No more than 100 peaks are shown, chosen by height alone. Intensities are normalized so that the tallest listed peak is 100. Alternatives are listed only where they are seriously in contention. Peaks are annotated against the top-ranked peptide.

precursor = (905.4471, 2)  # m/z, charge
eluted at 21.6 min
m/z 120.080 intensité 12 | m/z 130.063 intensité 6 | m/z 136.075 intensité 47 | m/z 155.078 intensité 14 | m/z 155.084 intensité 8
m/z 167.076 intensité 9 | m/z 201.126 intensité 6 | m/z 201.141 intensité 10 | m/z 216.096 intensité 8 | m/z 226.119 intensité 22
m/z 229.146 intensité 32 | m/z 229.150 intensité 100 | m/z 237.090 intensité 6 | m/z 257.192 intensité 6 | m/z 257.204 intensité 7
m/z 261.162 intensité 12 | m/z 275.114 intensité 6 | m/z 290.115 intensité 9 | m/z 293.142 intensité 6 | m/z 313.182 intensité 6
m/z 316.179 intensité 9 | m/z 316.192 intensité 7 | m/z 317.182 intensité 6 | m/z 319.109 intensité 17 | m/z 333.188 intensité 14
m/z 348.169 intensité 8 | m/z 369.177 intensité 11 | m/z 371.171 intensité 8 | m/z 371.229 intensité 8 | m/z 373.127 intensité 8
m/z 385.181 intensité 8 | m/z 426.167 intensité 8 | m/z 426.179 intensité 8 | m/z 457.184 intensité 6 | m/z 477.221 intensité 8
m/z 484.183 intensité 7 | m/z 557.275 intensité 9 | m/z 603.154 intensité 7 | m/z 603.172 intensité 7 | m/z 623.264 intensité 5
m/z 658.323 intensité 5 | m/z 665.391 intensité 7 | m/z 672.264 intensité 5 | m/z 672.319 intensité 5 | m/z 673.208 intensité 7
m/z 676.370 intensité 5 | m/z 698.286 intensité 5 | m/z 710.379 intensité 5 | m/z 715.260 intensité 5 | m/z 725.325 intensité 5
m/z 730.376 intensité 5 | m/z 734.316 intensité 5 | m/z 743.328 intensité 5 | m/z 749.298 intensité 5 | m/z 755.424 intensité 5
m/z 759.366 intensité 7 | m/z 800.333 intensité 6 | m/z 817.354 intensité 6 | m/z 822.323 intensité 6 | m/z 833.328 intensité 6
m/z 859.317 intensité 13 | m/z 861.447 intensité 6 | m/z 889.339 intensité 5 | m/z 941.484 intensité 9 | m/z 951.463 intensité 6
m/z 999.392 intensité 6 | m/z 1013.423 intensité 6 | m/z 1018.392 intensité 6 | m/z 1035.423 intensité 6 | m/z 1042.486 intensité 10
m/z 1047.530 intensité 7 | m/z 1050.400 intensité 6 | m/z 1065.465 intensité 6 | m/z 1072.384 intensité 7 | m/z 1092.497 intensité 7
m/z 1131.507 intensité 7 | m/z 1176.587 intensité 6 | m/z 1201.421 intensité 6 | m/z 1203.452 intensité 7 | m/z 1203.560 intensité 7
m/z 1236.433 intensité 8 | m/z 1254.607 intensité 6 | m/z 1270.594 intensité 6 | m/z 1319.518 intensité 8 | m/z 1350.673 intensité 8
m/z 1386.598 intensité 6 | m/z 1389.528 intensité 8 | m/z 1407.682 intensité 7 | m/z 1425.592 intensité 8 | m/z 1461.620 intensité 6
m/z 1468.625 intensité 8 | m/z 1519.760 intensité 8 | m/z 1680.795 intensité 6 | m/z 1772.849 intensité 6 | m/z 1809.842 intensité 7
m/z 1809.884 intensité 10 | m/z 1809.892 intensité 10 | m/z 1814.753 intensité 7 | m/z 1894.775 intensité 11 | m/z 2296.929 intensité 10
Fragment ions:
  120.080 Imm-F
  229.150 y2
  316.179 b3-NH3
  316.192 y3
  333.188 b3
  861.447 b7
  1047.530 b9
  1176.587 b10
  1350.673 b12
  1407.682 b13
  1809.884 p
First choice: GKFITQWGEESSGSSPL - secure
Calculated monoisotopic mass: 1808.8581 Da | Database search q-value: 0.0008 | From protein: Peptidyl-glycine alpha-amidating monooxygenase (PAM, P19021) | Protein positions: 663-679 | Order not fixed by the main ion series: G1-F3, I4-W7, G8-E9, P16-L17

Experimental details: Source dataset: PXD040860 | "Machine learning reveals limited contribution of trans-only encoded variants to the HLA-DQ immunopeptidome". Taxon: Homo sapiens. The sample: run type: fraction series; strain: IHW09061; material: HLA-homozygous B lymphoblastoid cells; medium: RPMI with 15% fetal bovine serum and sodium pyruvate; extract: HLA-DQ-bound peptides (SPVL3 antibody affinity eluate); fraction: RP-HPLC fraction 22. The peptides went into the measurement without being digested by a protease. Note that the instrument was TripleTOF 5600.